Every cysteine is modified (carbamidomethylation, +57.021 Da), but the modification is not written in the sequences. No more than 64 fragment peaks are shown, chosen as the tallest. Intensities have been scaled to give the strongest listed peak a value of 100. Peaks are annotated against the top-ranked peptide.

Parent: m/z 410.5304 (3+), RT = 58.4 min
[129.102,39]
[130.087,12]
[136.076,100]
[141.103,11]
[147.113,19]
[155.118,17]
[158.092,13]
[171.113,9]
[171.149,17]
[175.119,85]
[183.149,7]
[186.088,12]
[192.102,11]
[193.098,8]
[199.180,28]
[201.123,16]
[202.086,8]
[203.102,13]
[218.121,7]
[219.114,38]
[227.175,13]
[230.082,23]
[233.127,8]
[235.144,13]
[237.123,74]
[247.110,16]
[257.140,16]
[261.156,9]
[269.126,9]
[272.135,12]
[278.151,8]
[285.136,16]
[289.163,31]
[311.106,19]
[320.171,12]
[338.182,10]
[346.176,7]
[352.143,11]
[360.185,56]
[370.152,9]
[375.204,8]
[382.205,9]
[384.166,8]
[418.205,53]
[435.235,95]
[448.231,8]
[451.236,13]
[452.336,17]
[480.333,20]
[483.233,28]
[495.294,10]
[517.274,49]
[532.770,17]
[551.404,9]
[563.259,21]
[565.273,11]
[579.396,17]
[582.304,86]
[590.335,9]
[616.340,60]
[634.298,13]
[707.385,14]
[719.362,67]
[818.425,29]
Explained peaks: 175.12 is y(1), 338.18 is y(2), 435.24 is y(3), 218.12 is y(3)++, 582.30 is y(4), 719.36 is y(5), 360.19 is y(5)++, 818.43 is y(6), 483.23 is y(7)++, 158.09 is y(1)-NH3, 320.17 is y(2)-H2O, 418.21 is y(3)-NH3, 565.27 is y(4)-NH3, 451.24 is y(7)-CH4SO++, 247.11 is b(2)-H2O, 237.12 is a(2), 257.14 is internal HF-CO, 285.14 is internal HF, 311.11 is internal YM[Oxidation], 136.08 is Imm-Y
Call: TYM[Oxidation]VHFPYR
Conf.: secure, 99%
Alternatives: n/a
Calculated monoisotopic mass: 1228.5699 Da; Error: -0.4 ppm; Matched intensity: 53%; Cleavages seen: 7 of 8; From protein: Extra-cytoplasmic Solute Receptor protein (bug, Q1LIK9); Residues: 186-194; Measured neutral mass: 1228.569 Da

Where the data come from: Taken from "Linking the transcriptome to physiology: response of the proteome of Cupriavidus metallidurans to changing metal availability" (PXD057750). The material is from Cupriavidus metallidurans CH34. Sample details: medium: Tris-buffered mineral salt medium with sodium gluconate. The digestion used trypsin. Instrument and fragmentation method: Orbitrap Exploris 480, HCD.